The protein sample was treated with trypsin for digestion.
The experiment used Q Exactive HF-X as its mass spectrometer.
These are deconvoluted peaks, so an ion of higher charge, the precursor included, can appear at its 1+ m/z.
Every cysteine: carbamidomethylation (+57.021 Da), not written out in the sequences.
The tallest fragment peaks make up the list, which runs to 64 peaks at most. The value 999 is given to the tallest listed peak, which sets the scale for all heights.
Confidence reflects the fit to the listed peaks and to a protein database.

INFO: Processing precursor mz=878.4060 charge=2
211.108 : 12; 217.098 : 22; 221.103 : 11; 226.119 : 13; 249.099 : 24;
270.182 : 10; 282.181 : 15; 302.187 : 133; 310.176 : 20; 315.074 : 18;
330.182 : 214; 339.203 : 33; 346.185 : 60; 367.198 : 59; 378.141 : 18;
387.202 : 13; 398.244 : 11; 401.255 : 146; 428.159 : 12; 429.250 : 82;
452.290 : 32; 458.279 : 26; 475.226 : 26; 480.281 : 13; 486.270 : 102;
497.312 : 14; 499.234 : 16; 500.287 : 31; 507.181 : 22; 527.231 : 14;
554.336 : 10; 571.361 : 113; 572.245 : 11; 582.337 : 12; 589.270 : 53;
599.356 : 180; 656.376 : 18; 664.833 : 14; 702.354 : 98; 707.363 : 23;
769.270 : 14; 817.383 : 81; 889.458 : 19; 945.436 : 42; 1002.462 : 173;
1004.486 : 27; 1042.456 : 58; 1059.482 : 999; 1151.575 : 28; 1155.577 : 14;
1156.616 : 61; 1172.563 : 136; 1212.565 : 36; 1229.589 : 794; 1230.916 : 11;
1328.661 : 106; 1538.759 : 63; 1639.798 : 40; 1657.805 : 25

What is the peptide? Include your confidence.
1. FS[+79.9663]LVGIGGQDLNEGNR | firm

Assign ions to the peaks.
{"b2-98": 217.098, "int LVG": 270.182, "b2": 315.074, "b3-98": 330.182, "y3": 346.185, "b3": 428.159, "b4-98": 429.250, "y4": 475.226, "b5-98": 486.270, "a4": 499.234, "b4": 527.231, "y5-17": 572.245, "y5": 589.270, "b6-98": 599.356, "b7-98": 656.376, "y13^2+": 664.833, "y6": 702.354, "y7": 817.383, "y8": 945.436, "y9": 1002.462, "y10-17": 1042.456, "y10": 1059.482, "y11": 1172.563, "y12-17": 1212.565, "y12": 1229.589, "y13": 1328.661}

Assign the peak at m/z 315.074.
mz=315.074; ion=b2; description=the first 2 residues (FS), charge 1+

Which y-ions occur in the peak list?
y3, y4, y5, y6, y7, y8, y9, y10, y11, y12 and y13.